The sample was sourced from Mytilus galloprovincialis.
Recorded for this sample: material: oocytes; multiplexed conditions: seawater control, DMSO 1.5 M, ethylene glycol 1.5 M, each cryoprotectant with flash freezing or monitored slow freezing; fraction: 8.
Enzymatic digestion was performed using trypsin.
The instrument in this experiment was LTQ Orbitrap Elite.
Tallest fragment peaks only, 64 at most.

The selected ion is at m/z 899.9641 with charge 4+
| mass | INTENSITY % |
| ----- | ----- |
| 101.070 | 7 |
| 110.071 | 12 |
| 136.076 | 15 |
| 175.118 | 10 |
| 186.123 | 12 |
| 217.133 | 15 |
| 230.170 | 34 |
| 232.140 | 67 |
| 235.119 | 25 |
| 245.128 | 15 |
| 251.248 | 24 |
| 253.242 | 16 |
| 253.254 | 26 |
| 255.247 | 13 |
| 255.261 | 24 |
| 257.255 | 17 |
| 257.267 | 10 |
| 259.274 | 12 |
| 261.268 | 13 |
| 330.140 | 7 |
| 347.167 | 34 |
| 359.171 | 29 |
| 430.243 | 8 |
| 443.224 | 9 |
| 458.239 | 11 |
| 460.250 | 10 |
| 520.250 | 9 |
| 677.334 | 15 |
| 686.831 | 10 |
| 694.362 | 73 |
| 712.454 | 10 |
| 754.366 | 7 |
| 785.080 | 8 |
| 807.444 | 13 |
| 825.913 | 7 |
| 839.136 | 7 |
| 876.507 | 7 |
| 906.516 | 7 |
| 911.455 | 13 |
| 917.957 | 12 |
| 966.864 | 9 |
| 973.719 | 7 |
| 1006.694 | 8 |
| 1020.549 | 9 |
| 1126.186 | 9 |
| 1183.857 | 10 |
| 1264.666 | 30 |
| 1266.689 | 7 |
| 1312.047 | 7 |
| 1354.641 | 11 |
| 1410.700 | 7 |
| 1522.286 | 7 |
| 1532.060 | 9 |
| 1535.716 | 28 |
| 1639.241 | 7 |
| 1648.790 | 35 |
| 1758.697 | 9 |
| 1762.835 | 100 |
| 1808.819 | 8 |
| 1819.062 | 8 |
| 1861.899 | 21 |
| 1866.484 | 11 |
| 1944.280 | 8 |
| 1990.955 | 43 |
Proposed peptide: [TMT6plex]-FTMYRPESMYLNVELQTPFNVIPHLN[Deamidated]GR
Confidence in the match: 99%
Chemical formula: C161[13C]4H251N40[15N]O45S2; Monoisotopic mass: 3595.8159 Da; Intensity explained: 67%; Organism: Mytilus galloprovincialis; Precursor neutral mass: 3595.827 Da; Residues whose order the peaks leave open: F1-M9, L15-T17, P18-F19, P23-H24
Peak identities: y1 175.118, y2 232.140, y3 347.167, y4 460.250, y6 694.362, y7 807.444, y8 906.516, y9 1020.549, y11 1264.666, b9^2+ 686.831, b10 1535.716, b11 1648.790, b12 1762.835, b13 1861.899, b14 1990.955, y3-NH3 330.140, y4-NH3 443.224, y6-NH3 677.334, b4-H2O 754.366, b5-NH3 911.455, b9-H2O 1354.641, internal PF-CO 217.133, internal PH 235.119, internal PF 245.128, internal PFN 359.171, internal PFNV 458.239, internal PHLN[Deamidated]G 520.250, imm Q 101.070, imm H 110.071, imm Y 136.076, tag ion 230.170